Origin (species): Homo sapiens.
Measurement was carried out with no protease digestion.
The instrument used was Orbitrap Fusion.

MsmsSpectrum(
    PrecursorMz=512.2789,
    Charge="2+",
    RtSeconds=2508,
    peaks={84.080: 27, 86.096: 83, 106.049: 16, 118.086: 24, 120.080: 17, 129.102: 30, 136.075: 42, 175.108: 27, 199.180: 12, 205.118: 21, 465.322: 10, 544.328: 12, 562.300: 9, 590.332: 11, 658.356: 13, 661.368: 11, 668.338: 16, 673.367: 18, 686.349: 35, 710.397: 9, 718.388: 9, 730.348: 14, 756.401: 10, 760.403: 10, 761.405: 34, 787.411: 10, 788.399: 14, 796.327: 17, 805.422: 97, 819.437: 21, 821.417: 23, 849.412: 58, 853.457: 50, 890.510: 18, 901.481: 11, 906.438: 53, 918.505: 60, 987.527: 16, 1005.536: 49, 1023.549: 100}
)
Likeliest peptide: KLANYTNLS, probability 90%
Chemical formula: C45H74N12O15
Calculated mass: 1022.5397 Da
Share of listed intensity explained: 45%
Precursor neutral mass: 1022.543 Da
Order not fixed by the main ion series: K1-Y5, T6-N7
Peak assignments: 84.080 = immonium K-NH3, 86.096 = immonium L/I, 106.049 = y1, 136.075 = immonium Y, 590.332 = b5, 673.367 = b6-H2O, 787.411 = b7-H2O, 788.399 = b7-NH3, 805.422 = b7, 890.510 = a8, 901.481 = b8-NH3, 918.505 = b8, 1023.549 = parent